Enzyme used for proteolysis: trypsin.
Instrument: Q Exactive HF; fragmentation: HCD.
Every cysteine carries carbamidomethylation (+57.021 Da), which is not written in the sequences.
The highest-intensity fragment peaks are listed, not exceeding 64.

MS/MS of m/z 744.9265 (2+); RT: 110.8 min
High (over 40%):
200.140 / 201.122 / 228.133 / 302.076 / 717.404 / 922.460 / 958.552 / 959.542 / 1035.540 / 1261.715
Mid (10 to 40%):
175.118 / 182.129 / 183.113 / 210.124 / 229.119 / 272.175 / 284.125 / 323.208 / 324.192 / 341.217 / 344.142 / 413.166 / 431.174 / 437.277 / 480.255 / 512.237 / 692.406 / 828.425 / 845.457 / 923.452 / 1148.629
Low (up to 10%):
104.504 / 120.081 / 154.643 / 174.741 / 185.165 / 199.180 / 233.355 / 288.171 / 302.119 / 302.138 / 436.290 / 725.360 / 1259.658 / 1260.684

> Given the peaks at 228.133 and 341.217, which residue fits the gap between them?
Here the gap is 113.084, a match for leucine or isoleucine (L/I) with its residue mass of 113.084.

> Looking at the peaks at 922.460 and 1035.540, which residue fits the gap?
The peaks are 113.080 apart, matching leucine or isoleucine (L/I) with residue mass 113.084.

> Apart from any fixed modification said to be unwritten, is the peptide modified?
None to report.

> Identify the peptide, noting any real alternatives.
QVILIDDVLFTGR - very high, 99%

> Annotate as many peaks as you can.
* 175.118 = y1
* 480.255 = y4
* 692.406 = y6
* 922.460 = y8
* 1035.540 = y9
* 1148.629 = y10
* 1261.715 = y11
* 228.133 = b2
* 341.217 = b3
* 210.124 = b2-H2O
* 323.208 = b3-H2O
* 324.192 = b3-NH3
* 436.290 = b4-H2O
* 437.277 = b4-NH3
* 200.140 = a2
* 201.122 = int(ID-CO)
* 229.119 = int(ID)
* 344.142 = int(IDD)
* 120.081 = immonium F

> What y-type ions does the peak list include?
y1, y4, y6, y8, y9, y10 and y11.

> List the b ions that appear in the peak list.
b2 and b3.